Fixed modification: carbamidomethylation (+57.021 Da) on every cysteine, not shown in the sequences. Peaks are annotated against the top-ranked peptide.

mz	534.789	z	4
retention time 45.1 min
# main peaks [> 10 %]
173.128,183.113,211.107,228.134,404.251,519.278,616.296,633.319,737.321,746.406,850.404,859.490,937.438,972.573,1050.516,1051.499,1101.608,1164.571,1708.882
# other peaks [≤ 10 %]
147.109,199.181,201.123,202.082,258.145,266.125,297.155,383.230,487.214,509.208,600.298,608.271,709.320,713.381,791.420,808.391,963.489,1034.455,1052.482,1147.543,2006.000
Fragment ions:
ion	m/z
y3 +KEK	404.251
y4 +D	519.278
y5 +N	633.319
y6 +L	746.406
y7 +L	859.490
y8 +L	972.573
y9 +E	1101.608
y15	1708.882
b2 +LN	228.134
b11	1164.571
y2-H2O	258.145
y5-NH3	616.296
y12-H2O²⁺	713.381
b2-NH3	211.107
b3-H2O	297.155
b11-NH3	1147.543
internal SL-CO	173.128
internal SL-H2O	183.113
internal SL	201.123
internal NS	202.082
internal HQ	266.125
internal NDKE	487.214
Candidates, best first:
* LNSLGAHQDVELLLNDKEK: 99%
Mods: none
Molecular formula: C92H154N26O32
Explained intensity: 68%
Backbone bonds with an ion: 9 of 18
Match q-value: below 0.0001
From protein: L-lactate dehydrogenase (SMACR_01412, A0A8S8ZVU1)
Order taken from the database: L1-N2, S3-L4, G5-V10, K17-K19

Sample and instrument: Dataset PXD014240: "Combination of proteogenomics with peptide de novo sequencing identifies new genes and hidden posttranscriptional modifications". The sample originates from Sordaria macrospora. Sample conditions: strain: R19027 (wild type); genotype: wild type; genome: PRJNA391581; material: mycelium; time: 7 days; medium: BMM liquid medium; method: trypsin digestion, pH 8. Digestion enzyme: trypsin.